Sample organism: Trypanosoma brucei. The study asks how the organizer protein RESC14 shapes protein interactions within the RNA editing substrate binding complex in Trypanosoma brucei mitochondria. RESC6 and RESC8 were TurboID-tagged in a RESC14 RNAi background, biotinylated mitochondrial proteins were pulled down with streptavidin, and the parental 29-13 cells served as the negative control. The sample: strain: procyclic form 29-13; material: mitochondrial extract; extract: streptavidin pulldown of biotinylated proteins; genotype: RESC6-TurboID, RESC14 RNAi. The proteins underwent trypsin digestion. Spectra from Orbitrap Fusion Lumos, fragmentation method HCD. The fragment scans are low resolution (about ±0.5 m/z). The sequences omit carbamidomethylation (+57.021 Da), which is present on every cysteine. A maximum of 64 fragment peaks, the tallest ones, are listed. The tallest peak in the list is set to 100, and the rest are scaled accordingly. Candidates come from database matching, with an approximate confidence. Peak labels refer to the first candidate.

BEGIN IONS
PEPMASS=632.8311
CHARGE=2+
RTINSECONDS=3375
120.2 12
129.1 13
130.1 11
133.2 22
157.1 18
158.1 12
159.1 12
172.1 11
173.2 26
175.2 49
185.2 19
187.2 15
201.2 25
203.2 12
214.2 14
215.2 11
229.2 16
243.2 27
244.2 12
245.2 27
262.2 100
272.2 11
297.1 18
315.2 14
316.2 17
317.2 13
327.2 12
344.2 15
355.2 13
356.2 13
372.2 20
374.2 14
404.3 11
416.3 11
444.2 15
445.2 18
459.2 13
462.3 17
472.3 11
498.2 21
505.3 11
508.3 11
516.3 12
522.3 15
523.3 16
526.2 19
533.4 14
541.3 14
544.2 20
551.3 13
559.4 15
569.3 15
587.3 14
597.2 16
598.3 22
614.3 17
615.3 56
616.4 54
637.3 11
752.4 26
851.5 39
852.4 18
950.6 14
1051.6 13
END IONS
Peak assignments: 175.2 [y1 +R]; 262.2 [y2 +S]; 522.3 [y4 +LF]; 637.3 [y5 +D]; 752.4 [y6 +D]; 851.5 [y7 +V]; 950.6 [y8 +V]; 1051.6 [y9 +T]; 214.2 [b2 +VN]; 315.2 [b3 +T]; 157.1 [y1-18]; 245.2 [y2-17]; 297.1 [b3-18]; 120.2 [imm(F)]; 852.4 [y7+i]
Assignment: VNTVVDDLFSR, very strong, 99%
Modified residues: none
Bond coverage: 8 of 10
Species: Trypanosoma brucei
Neutral mass: 1263.648 Da
Order not shown by the fragments: V1-N2, L8-F9